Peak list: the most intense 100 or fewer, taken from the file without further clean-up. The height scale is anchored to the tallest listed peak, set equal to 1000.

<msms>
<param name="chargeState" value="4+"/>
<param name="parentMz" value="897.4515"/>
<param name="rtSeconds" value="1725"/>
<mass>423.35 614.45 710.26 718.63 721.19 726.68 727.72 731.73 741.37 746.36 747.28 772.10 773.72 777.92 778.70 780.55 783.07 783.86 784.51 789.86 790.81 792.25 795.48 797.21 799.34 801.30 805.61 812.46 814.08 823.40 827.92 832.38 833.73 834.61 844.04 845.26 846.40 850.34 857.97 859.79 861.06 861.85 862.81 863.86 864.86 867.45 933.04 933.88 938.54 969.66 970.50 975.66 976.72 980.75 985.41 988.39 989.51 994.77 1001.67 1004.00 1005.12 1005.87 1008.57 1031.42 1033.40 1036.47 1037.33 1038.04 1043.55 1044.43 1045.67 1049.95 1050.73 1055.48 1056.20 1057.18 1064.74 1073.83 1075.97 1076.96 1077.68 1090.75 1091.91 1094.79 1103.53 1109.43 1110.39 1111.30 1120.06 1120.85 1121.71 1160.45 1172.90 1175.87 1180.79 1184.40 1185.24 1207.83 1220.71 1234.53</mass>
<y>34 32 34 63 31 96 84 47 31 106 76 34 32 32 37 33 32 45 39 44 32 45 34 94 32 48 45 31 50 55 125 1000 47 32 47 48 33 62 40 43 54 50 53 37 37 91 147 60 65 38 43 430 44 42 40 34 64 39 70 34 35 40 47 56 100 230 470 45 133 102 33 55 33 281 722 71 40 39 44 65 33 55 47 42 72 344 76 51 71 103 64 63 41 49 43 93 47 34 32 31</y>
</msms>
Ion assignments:
y6: 726.68
y9 +TTK[Label:13C(6)15N(2)]: 1064.74
y13²⁺: 797.21
y14²⁺ +A: 832.38
y16²⁺ +SN: 933.04
y18²⁺ +SL: 1033.40
y21²⁺ +QSS: 1184.40
y26³⁺: 975.66
Match: VYC[Carbamidomethyl]GPSPSC[Carbamidomethyl]LVQSSSLSNAHIDYTTK[Label:13C(6)15N(2)]PAIIFR[Label:13C(6)15N(4)] (confident)
Mods: carbamidomethylation on C3, carbamidomethylation on C9, a heavy SILAC label on K26 and a heavy SILAC label on R32
Elemental formula: C145[13C]12H246N36[15N]6O49S2
Calculated monoisotopic mass: 3585.7715 Da
Matched intensity: 24%
Bonds covered: 8 of 31
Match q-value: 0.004
Protein match: Host cell factor 1 (Hcfc1, Q61191)
Residues: 1961-1992
Protein's organism: Mus musculus
Order taken from the database: V1-S6, P7-V11, Q12-S14, S15-L16, S17-N18, H20-Y23, T24-K26, P27-R32

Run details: Sample from Mus musculus. Sample details: material: embryonic stem cells; silac mix: empty vector IP (light) vs Tet1 FLAG IP (heavy). The peptides come from proteins digested with trypsin. The mass spectrometer used was LTQ Orbitrap Velos, with CID as the fragmentation method. MS2 resolution: low (0.5 m/z tolerance).